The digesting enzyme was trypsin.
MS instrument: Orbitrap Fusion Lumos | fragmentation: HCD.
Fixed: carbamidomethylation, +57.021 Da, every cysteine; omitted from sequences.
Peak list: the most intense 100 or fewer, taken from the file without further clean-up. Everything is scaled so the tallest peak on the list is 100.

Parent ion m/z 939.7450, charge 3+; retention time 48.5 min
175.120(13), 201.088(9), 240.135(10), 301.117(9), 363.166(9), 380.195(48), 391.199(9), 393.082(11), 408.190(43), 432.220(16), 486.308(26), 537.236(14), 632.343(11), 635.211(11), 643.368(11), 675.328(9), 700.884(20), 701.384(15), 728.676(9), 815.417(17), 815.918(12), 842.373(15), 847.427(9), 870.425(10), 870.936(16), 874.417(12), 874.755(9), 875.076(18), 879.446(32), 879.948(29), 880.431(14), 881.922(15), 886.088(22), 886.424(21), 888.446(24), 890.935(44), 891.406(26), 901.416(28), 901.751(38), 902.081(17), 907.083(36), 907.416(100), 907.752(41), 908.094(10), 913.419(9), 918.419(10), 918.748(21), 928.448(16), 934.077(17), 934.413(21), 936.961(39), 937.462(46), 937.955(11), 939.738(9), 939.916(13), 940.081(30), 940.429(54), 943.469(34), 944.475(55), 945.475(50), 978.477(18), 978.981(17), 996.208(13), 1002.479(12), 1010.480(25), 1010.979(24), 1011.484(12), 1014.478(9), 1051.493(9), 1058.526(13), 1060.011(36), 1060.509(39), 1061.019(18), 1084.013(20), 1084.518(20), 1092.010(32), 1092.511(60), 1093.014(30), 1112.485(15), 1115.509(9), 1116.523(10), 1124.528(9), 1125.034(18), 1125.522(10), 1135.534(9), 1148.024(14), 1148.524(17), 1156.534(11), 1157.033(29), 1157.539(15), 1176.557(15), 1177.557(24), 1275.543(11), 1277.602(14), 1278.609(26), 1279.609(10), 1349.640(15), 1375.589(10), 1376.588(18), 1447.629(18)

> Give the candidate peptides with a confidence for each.
(-17.03)-QNS(+79.97)LEYM(+15.99)DQNDDRLKSEADTLPR (99%)

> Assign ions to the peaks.
y1 175.12, b3 393.08, b4-H3PO4 408.19, y4 486.31, b5-H3PO4 537.24, b5 635.21, y11²⁺ 643.37, y12²⁺ 700.88, y12²⁺+i 701.38, y14²⁺ 815.42, y14²⁺+i 815.92, y15-NH3²⁺ 870.94, y15²⁺ 879.45, y15²⁺+i 879.95, y8 888.45, precursor-H3PO4³⁺ 907.08, precursor-H3PO4³⁺+i 907.42, precursor-H3PO4³⁺+2i 907.75, precursor-H3PO4³⁺+3i 908.09, y16-NH3²⁺ 928.45, y16²⁺ 936.96, y16²⁺+i 937.46, y16²⁺+2i 937.96, precursor³⁺ 939.74, y17-CH4SO²⁺ 978.48, y17-CH4SO²⁺+i 978.98, y17²⁺ 1010.48, y17²⁺+i 1010.98, y17²⁺+2i 1011.48, y18-CH4SO²⁺ 1060.01, y18-CH4SO²⁺+i 1060.51, y18-CH4SO²⁺+2i 1061.02, y18²⁺ 1092.01, y18²⁺+i 1092.51, y18²⁺+2i 1093.01, y19-CH4SO²⁺ 1124.53, y19-CH4SO²⁺+i 1125.03, y19-NH3²⁺ 1148.02, y19-NH3²⁺+i 1148.52, y19²⁺ 1156.53, y19²⁺+i 1157.03, y19²⁺+2i 1157.54